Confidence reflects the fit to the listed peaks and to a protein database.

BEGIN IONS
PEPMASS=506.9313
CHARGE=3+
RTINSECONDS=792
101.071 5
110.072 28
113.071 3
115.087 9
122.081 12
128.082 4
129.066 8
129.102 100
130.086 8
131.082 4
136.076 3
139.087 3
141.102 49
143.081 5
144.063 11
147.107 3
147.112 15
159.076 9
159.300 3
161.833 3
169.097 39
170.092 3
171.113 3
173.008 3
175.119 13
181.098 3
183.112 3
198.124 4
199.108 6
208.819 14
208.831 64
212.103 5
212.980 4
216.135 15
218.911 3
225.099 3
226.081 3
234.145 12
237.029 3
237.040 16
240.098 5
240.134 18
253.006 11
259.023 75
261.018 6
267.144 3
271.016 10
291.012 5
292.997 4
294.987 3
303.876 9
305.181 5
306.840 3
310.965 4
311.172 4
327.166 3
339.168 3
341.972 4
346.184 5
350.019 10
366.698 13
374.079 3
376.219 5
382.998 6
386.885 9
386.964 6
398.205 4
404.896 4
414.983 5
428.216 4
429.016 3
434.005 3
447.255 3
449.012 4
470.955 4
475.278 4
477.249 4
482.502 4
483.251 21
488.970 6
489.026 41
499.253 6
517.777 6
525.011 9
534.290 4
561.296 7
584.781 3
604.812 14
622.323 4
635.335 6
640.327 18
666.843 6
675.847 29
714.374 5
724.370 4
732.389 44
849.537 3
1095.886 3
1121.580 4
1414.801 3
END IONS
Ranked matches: {"APAASSSSKPTSAAASK": 0.99}
Elemental formula: C62H107N19O25
Monoisotopic mass: 1517.7686 Da
Backbone bonds with an ion: 14 of 16
Protein match: Microtubule-associated protein futsch (BOX15_Mlig021006g1, A0A267FU02)
Residues: 470-486
Protein's organism: Macrostomum lignano
Precursor neutral mass: 1517.772 Da
Residues the ladder does not order: S7-K9
Peak identities:
129.102 → y1-H2O
130.086 → y1-NH3
141.102 → a2
147.112 → y1
169.097 → b2
216.135 → y2-H2O
234.145 → y2
240.134 → b3
305.181 → y3
311.172 → b4
327.166 → int(PAAS)
366.698 → y8++
376.219 → y4
398.205 → b5
428.216 → int(PTSAA)
447.255 → y5
483.251 → y16+++
499.253 → int(PTSAAA)
517.777 → y11++
534.290 → y6
561.296 → y12++
604.812 → y13++
635.335 → y7
640.327 → y14++
666.843 → y15-H2O++
675.847 → y15++
714.374 → y8-H2O
724.370 → y16++
732.389 → y8
1121.580 → y12

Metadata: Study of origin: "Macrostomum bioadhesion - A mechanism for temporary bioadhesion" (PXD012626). Species of origin: Macrostomum lignano. Experimental condition: strain: DV1. Digestion: trypsin. For these measurements the instrument was Q Exactive and fragmentation was done by HCD.